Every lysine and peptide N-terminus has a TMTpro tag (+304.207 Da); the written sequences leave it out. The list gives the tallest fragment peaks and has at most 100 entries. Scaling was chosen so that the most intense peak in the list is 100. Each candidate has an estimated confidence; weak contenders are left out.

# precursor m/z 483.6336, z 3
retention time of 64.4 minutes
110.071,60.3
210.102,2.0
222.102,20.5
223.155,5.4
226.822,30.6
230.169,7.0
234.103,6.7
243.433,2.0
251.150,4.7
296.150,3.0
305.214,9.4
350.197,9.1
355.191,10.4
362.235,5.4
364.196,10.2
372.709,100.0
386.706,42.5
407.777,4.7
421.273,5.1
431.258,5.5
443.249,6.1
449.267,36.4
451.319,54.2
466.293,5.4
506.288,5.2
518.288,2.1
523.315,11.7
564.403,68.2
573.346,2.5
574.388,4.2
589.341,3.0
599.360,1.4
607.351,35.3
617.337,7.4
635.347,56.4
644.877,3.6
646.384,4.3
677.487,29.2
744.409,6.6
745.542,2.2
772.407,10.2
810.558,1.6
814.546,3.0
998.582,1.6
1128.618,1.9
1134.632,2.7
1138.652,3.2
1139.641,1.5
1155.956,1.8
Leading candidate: GSWHLLK
Assignment confidence: 99%
Alternatives: none found
Calculated mass: 1447.8797 Da | Precursor mass error: -0.5 ppm | Share of listed intensity explained: 64% | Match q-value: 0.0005 | Protein's organism: Bdellovibrio bacteriovorus
Assigned peaks: y1 at 451.32, y2 at 564.40, y3 at 677.49, y4 at 814.55, y4(2+) at 407.78, b1 at 362.24, b2 at 449.27, b3 at 635.35, b4 at 772.41, b4(2+) at 386.71, b5(2+) at 443.25, b6 at 998.58, b2-H2O at 431.26, b3-H2O at 617.34, a2 at 421.27, a3 at 607.35, a4 at 744.41, internal HL-CO at 223.16, internal HL at 251.15, imm H at 110.07, tag ion at 305.21

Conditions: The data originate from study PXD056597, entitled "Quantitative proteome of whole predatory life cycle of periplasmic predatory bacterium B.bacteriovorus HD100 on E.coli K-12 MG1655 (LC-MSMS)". Sample from Bdellovibrio bacteriovorus HD100. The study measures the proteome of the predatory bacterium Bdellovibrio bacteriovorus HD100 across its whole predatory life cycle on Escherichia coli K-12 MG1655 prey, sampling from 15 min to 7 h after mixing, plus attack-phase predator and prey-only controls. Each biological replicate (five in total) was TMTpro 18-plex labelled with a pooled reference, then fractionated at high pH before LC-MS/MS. Sample conditions: strain: HD100 and K-12 MG1655; material: cell pellet; genotype: wild type; medium: Ca/HEPES buffer. The peptides result from digestion with trypsin. Run on Orbitrap Fusion Lumos.